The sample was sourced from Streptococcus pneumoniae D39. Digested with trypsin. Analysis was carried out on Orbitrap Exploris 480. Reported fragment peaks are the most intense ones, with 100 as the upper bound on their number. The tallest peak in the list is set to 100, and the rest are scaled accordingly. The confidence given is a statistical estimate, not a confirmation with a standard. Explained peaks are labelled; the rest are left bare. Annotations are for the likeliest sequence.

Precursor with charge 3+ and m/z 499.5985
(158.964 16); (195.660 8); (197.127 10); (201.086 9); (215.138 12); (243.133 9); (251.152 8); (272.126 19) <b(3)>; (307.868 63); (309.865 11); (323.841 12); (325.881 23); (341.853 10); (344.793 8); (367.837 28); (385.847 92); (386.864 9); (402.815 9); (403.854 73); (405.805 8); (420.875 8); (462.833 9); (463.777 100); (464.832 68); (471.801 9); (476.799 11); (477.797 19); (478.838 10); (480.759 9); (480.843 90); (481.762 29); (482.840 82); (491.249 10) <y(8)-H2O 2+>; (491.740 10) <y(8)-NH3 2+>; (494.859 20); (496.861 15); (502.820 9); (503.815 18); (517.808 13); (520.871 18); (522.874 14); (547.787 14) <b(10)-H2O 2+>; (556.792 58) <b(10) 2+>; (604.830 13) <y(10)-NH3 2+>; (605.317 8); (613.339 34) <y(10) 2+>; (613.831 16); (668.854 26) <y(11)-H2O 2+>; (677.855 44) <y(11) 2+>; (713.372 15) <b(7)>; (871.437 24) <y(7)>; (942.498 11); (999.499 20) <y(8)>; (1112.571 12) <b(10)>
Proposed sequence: AAEIIQSNRETHK 99%
Formula: C62H105N21O22 | Calculated mass: 1495.7743 Da | Explained intensity: 23% | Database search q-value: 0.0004 | Taxon: Streptococcus pneumoniae | Measured neutral mass: 1495.774 Da | Order not shown by the fragments: N8-E10, T11-K13